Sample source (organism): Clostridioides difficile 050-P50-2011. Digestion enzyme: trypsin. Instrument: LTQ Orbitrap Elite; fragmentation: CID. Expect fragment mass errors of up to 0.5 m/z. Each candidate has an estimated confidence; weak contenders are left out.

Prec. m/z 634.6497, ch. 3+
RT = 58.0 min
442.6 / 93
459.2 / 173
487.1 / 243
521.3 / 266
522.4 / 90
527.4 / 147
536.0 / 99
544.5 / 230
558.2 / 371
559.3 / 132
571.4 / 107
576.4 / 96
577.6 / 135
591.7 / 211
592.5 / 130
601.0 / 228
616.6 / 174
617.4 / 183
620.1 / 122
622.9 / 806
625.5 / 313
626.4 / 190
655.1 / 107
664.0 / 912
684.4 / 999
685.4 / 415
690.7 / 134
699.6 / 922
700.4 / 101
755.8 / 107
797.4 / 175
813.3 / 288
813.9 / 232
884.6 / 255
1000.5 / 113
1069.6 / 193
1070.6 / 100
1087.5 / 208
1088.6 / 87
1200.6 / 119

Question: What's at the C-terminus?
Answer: It is lysine (K).

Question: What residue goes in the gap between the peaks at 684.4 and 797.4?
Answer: For a gap of 113.0, the match is leucine or isoleucine (L/I), with residue mass 113.1.

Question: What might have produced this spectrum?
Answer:
* EFDLAANKESIYNM[Oxidation]IK: very high

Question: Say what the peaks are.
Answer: 521.3 = y4 | 684.4 = y5 | 797.4 = y6 | 884.6 = y7 | 571.4 = y9^2+ | 664.0 = y11^2+ | 699.6 = y12^2+ | 755.8 = y13^2+ | 576.4 = b5 | 655.1 = y11-H2O^2+ | 558.2 = b5-H2O | 1000.5 = b9-H2O | 544.5 = b10-H2O^2+ | 1200.6 = b11-H2O | 601.0 = b11-H2O^2+ | 522.4 = y4 isotope | 559.3 = b5-H2O isotope | 685.4 = y5 isotope

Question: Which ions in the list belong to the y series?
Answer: y4, y5, y6, y7, y9, y11, y12 and y13.

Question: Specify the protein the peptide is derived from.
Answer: Vancomycin resistance protein, vanW family (SAMEA1402366_00956, A0AB74R0P6), residues 182 to 197 (other genes whose proteins hold it: 6).

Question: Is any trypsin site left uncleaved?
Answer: 1, after K8.